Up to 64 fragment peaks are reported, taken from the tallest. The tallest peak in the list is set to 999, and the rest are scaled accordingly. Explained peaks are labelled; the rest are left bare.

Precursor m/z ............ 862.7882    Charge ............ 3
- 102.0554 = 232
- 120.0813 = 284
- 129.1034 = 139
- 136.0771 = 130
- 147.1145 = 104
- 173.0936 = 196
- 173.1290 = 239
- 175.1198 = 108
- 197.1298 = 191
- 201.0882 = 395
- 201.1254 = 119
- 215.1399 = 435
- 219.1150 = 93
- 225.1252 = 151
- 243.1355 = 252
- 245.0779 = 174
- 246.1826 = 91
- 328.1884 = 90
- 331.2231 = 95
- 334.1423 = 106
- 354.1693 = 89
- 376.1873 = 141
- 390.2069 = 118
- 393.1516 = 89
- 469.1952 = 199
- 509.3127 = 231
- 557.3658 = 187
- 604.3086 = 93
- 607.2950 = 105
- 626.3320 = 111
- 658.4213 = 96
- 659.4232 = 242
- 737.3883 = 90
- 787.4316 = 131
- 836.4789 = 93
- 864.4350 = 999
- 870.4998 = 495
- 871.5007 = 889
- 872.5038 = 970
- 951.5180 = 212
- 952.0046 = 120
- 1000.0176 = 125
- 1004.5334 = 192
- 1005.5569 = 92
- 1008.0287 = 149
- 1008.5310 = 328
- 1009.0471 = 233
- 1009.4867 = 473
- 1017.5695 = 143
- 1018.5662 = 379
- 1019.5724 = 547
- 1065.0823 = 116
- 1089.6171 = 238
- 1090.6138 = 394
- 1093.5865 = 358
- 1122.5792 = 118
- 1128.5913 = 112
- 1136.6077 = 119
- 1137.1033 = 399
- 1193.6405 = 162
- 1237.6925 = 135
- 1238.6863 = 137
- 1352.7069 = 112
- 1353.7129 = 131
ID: unidentified

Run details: The sample was prepared from Saccharomyces cerevisiae. The sample: material: mitochondria; genotype: fmp40 deletion; method: Orbitrap Exploris 480, DDA positive mode. The digest was prepared with trypsin. Fragment ions were generated by HCD.